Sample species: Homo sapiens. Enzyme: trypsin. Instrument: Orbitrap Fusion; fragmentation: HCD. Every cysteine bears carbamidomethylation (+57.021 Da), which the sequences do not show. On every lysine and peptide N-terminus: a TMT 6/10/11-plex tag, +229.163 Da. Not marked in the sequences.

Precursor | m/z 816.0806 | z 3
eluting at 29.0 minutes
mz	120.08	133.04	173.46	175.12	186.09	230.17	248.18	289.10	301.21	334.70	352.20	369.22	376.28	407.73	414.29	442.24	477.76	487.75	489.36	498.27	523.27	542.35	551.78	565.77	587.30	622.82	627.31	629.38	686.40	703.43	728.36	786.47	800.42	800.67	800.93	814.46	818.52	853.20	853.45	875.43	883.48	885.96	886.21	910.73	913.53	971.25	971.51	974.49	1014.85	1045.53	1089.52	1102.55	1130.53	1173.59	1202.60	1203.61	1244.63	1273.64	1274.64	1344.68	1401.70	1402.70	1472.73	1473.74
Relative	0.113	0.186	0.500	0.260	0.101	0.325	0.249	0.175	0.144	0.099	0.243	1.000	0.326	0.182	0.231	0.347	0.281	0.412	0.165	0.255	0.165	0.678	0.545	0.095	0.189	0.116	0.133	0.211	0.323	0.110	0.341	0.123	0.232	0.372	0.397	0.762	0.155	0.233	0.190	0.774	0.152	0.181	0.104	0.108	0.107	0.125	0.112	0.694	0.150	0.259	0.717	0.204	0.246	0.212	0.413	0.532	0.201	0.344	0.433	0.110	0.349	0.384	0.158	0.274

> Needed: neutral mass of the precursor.
(m/z − 1.00728) × 3 = 2445.220 Da.

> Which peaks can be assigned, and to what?
175.12 = y(1) +R; 369.22 = y(3) +PP; 498.27 = y(4) +E; 627.31 = y(5) +E; 728.36 = y(6) +T; 875.43 = y(7) +F; 487.75 = y(8)^2+ +V; 1089.52 = y(9) +D; 1202.60 = y(10) +L; 1273.64 = y(11) +A; 1344.68 = y(12) +A; 1401.70 = y(13) +G; 301.21 = b(1) +A; 414.29 = b(2) +L; 542.35 = b(3) +Q; 629.38 = b(4) +S; 686.40 = b(5) +G; 814.46 = b(6) +Q; 974.49 = b(7) +C; 1045.53 = b(8) +A; 1102.55 = b(9) +G; 1173.59 = b(10) +A; 1244.63 = b(11) +A; 1472.73 = b(13) +LD; 352.20 = y(3)-NH3; 186.09 = internal-GQ; 289.10 = internal-QC; 120.08 = F immonium; 133.04 = C(cam) immonium; 230.17 = whole tag; 1203.61 = y(10) isotope; 1274.64 = y(11) isotope; 1402.70 = y(13) isotope; 1473.74 = b(13) isotope

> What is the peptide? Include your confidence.
ALQSGQCAGAALDVFTEEPPR
Confidence: confident

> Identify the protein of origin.
D-3-phosphoglycerate dehydrogenase (PHGDH, O43175), residues 248 to 268.

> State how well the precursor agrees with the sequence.
theoretical_mz=816.0793; error=+1.6 ppm.